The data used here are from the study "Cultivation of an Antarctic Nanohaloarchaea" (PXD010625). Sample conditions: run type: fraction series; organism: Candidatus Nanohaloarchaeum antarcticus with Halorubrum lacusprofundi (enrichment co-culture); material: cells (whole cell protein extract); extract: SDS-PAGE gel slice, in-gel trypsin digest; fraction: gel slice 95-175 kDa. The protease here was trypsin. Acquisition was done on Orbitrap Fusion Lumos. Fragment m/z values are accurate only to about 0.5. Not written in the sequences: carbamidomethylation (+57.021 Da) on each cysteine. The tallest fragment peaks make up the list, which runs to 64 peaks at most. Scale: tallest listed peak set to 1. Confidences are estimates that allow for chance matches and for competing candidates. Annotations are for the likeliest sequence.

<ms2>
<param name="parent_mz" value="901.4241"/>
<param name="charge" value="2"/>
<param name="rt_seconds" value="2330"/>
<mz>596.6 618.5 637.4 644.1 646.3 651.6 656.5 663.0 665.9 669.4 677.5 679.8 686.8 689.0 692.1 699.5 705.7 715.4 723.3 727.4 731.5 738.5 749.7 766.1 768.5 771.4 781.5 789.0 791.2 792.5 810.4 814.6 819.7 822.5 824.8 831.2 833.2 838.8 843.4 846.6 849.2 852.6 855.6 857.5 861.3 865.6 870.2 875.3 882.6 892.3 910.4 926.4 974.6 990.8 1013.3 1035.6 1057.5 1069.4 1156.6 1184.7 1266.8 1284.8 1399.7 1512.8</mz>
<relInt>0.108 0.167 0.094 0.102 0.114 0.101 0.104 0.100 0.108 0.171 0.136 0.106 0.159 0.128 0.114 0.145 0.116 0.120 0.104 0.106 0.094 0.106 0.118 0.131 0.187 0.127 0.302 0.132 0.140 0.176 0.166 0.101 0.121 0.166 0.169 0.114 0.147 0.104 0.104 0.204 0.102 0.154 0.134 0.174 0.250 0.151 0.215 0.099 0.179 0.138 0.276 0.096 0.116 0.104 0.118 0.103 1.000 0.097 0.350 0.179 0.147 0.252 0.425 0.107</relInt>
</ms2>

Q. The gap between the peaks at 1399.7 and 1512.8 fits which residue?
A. The observed gap, 113.1, agrees with the residue mass of leucine or isoleucine (L/I), 113.1.

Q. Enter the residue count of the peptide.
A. 15 residues long.

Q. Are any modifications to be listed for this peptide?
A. No modification to report.

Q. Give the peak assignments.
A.
618.5	y_5
646.3	b_6
727.4	b_7-H2O
781.5	y_6
910.4	y_7
1057.5	y_8
1156.6	y_9
1184.7	b_10
1284.8	y_10
1399.7	b_12
1512.8	b_13

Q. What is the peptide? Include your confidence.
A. GMSLEQVFEYTNIDR
Estimated confidence: 99%

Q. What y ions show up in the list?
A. y5, y6, y7, y8, y9 and y10.

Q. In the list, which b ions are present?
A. b6, b10, b12 and b13.

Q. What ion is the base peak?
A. At m/z 1057.5: y_8, corresponding to the last 8 residues (FEYTNIDR), charge 1+.

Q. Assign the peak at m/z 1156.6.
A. What appears at m/z 1156.6 is y_9, namely the last 9 residues (VFEYTNIDR), charge 1+.